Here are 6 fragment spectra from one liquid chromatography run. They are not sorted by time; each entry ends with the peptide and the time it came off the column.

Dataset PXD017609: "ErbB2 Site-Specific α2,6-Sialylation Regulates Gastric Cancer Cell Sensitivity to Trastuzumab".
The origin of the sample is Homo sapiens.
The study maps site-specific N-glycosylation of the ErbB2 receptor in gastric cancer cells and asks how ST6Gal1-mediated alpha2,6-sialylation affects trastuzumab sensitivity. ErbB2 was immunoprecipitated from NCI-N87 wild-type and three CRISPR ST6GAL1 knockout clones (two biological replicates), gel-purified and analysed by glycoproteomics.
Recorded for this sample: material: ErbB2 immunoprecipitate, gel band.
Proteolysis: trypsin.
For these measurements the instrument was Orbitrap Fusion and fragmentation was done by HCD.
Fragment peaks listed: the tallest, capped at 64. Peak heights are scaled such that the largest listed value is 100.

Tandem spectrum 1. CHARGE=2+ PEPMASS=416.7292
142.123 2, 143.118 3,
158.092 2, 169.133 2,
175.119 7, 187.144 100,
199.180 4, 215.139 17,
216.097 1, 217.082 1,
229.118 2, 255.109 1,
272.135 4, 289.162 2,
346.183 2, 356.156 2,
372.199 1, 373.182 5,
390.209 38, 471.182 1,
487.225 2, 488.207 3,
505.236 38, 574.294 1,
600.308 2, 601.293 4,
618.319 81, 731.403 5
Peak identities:
m/z 158.092: y1-17
m/z 175.119: y1
m/z 187.144: a2
m/z 215.139: b2
m/z 216.097: internal TN
m/z 217.082: internal DT
m/z 229.118: internal ID
m/z 272.135: y2-17
m/z 289.162: y2
m/z 372.199: y3-18
m/z 373.182: y3-17
m/z 390.209: y3
m/z 487.225: y4-18
m/z 488.207: y4-17
m/z 505.236: y4
m/z 600.308: y5-18
m/z 601.293: y5-17
m/z 618.319: y5
m/z 731.403: y6
Peptide call: TLIDTNR (prob. 0.99)
Retention time: 14.5 min

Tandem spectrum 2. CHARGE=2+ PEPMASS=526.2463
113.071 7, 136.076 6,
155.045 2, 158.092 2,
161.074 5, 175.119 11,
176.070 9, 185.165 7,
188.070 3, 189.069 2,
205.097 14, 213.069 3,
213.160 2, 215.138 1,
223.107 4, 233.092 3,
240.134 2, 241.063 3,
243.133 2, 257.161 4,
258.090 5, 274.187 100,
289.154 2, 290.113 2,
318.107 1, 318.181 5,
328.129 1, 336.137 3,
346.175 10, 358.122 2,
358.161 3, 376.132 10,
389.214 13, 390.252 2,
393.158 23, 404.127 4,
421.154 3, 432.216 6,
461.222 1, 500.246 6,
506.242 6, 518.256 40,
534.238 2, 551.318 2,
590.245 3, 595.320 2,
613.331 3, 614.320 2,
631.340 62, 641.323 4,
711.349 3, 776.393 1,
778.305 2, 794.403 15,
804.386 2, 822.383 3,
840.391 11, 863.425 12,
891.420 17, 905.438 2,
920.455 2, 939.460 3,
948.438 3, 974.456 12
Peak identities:
m/z 136.076: immonium Y
m/z 158.092: y1-17
m/z 161.074: a2
m/z 175.119: y1
m/z 189.069: b2
m/z 205.097: internal S(-h2o)Y-28
m/z 215.138: internal LE-28
m/z 233.092: internal S(-h2o)Y
m/z 243.133: internal LE
m/z 257.161: y2-17
m/z 258.090: b3
m/z 274.187: y2
m/z 346.175: internal S(-h2o)YL
m/z 358.161: internal LED
m/z 389.214: y3
m/z 393.158: a4
m/z 421.154: b4
m/z 432.216: y7^2+
m/z 500.246: y4-18
m/z 506.242: a5
m/z 518.256: y4
m/z 534.238: b5
m/z 613.331: y5-18
m/z 631.340: y5
m/z 776.393: y6-18
m/z 778.305: b7
m/z 794.403: y6
m/z 863.425: y7
Peptide call: GMS(-h2o)YLEDVR (prob. 0.90)
Retention time: 22.0 min

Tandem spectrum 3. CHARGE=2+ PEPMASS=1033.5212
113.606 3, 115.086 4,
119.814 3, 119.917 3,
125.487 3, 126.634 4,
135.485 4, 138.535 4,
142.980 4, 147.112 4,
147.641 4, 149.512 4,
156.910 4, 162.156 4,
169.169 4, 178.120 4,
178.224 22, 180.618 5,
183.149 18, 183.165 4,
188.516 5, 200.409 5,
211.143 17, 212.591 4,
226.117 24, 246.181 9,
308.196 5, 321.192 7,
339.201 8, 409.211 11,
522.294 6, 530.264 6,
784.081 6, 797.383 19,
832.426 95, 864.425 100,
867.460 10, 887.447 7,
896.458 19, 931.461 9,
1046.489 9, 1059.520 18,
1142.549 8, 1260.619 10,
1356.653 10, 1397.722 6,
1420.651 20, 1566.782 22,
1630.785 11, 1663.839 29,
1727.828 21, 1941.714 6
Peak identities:
m/z 147.112: y1
m/z 183.149: a2
m/z 211.143: b2
m/z 226.117: internal PQ
m/z 246.181: y2
m/z 308.196: internal PPI
m/z 321.192: b3-18
m/z 339.201: b3
m/z 409.211: y3
m/z 522.294: y4
m/z 832.426: y14-64^2+
m/z 864.425: y14^2+
m/z 867.460: y7-64
m/z 931.461: y7
m/z 1046.489: y8
m/z 1142.549: y9-17
m/z 1260.619: y10
m/z 1356.653: y11-64
m/z 1397.722: b12
m/z 1420.651: y11
m/z 1566.782: y13-64
m/z 1630.785: y13
m/z 1663.839: y14-64
m/z 1727.828: y14
Peptide call: LPQPPIC(cam)TIDVYM(ox)IM(diox)VK (prob. 0.90)
Retention time: 31.0 min

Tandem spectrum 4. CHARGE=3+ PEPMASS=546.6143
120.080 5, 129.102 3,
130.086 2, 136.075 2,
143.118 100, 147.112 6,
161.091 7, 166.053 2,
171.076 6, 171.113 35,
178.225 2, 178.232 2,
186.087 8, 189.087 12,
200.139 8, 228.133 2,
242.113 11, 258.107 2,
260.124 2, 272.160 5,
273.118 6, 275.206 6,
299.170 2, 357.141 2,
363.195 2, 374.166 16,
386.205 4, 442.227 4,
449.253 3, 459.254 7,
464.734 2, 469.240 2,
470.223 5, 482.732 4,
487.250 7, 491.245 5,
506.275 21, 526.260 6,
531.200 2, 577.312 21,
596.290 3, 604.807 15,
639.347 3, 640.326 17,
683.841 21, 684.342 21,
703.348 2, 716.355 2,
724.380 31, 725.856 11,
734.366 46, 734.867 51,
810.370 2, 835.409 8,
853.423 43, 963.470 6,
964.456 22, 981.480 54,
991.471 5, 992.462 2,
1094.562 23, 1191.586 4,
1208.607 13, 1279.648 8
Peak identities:
m/z 120.080: immonium F
m/z 129.102: y1-18
m/z 130.086: y1-17
m/z 143.118: a2
m/z 147.112: y1
m/z 161.091: internal TS-28
m/z 171.076: internal TS-18
m/z 171.113: b2
m/z 186.087: internal AN
m/z 189.087: internal TS
m/z 200.139: internal NI-28
m/z 228.133: internal NI
m/z 242.113: internal TSA-18
m/z 258.107: internal QE
m/z 260.124: internal TSA
m/z 272.160: b3
m/z 273.118: internal SAN
m/z 275.206: y2
m/z 299.170: internal ANI
m/z 374.166: internal TSAN
m/z 386.205: internal SANI
m/z 449.253: y3
m/z 482.732: y8-17^2+
m/z 491.245: y8^2+
m/z 506.275: y4
m/z 526.260: b6-18
m/z 577.312: y5
m/z 596.290: y10-17^2+
m/z 604.807: y10^2+
m/z 639.347: b7-18
m/z 640.326: y11^2+
m/z 683.841: y12^2+
m/z 684.342: y12^2+ iso1
m/z 724.380: y6
m/z 725.856: y13-17^2+
m/z 734.366: y13^2+
m/z 734.867: y13^2+ iso1
m/z 835.409: y7-18
m/z 853.423: y7
m/z 963.470: y8-18
m/z 964.456: y8-17
m/z 981.480: y8
m/z 1094.562: y9
m/z 1191.586: y10-17
m/z 1208.607: y10
m/z 1279.648: y11
Peptide call: AVTSANIQEFAGC(pam)KK (prob. 0.90)
Retention time: 17.8 min

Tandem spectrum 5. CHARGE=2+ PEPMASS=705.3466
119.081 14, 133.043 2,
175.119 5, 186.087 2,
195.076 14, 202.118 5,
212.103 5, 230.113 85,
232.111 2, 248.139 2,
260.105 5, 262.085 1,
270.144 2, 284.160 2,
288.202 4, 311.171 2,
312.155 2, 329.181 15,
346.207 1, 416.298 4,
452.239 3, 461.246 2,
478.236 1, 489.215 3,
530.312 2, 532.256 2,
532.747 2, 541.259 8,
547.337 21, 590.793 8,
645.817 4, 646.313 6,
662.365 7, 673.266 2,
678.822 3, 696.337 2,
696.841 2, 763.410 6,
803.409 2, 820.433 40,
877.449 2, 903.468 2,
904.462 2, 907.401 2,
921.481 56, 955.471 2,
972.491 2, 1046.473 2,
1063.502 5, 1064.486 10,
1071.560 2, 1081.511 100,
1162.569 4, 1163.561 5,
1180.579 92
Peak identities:
m/z 133.043: immonium C(cam)
m/z 175.119: y1
m/z 202.118: a2
m/z 212.103: b2-18
m/z 230.113: b2
m/z 232.111: internal VC(cam)-28
m/z 260.105: internal VC(cam)
m/z 262.085: internal C(cam)T
m/z 288.202: y2
m/z 311.171: b3-18
m/z 312.155: b3-17
m/z 329.181: b3
m/z 416.298: y3
m/z 452.239: y8-18^2+
m/z 461.246: y8^2+
m/z 489.215: b4
m/z 530.312: y4-17
m/z 532.256: y9-18^2+
m/z 532.747: y9-17^2+
m/z 541.259: y9^2+
m/z 547.337: y4
m/z 590.793: y10^2+
m/z 645.817: y11-18^2+
m/z 646.313: y11-17^2+
m/z 662.365: y5
m/z 696.337: precursor-18^2+
m/z 696.841: precursor-18^2+ iso1
m/z 763.410: y6
m/z 803.409: y7-17
m/z 820.433: y7
m/z 903.468: y8-18
m/z 904.462: y8-17
m/z 921.481: y8
m/z 1063.502: y9-18
m/z 1064.486: y9-17
m/z 1081.511: y9
m/z 1162.569: y10-18
m/z 1163.561: y10-17
m/z 1180.579: y10
Peptide call: TQVC(cam)TGTDMKLR (prob. 0.99)
Retention time: 14.5 min

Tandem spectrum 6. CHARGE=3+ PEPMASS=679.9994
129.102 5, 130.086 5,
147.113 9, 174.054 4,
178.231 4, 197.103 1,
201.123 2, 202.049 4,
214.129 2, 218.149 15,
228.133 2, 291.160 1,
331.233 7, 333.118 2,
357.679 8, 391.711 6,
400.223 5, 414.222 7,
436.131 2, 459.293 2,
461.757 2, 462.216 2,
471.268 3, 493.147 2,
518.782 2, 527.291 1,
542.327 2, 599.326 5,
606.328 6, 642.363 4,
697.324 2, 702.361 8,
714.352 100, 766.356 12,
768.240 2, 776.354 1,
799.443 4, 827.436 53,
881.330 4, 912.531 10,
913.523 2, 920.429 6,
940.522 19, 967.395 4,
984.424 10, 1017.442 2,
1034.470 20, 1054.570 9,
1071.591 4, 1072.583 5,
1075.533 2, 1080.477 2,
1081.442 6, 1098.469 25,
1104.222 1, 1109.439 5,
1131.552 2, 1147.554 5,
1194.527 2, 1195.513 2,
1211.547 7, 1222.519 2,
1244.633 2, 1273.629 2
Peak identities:
m/z 129.102: y1-18
m/z 130.086: y1-17
m/z 147.113: y1
m/z 197.103: b2-17
m/z 201.123: y2-17
m/z 214.129: b2
m/z 218.149: y2
m/z 228.133: internal LN
m/z 291.160: b6-18^2+
m/z 331.233: y3
m/z 333.118: internal NW(diox)
m/z 357.679: b7^2+
m/z 414.222: b8^2+
m/z 436.131: internal C(cam)M(ox)Q
m/z 459.293: y4
m/z 461.757: b9-18^2+
m/z 471.268: b5
m/z 493.147: internal NW(diox)C(cam)
m/z 518.782: b10-18^2+
m/z 542.327: y5-64
m/z 599.326: b6
m/z 606.328: y5
m/z 697.324: b7-17
m/z 702.361: y6-64
m/z 714.352: b7
m/z 766.356: y6
m/z 799.443: a8
m/z 827.436: b8
m/z 912.531: a9
m/z 920.429: y7-64
m/z 940.522: b9
m/z 967.395: y7-17
m/z 984.424: y7
m/z 1034.470: y8-64
m/z 1054.570: b10
m/z 1081.442: y8-17
m/z 1098.469: y8
m/z 1147.554: y9-64
m/z 1194.527: y9-17
m/z 1211.547: y9
Peptide call: GRLGSQDLLNW(diox)C(cam)M(ox)QIAK (prob. 0.90)
Retention time: 24.2 min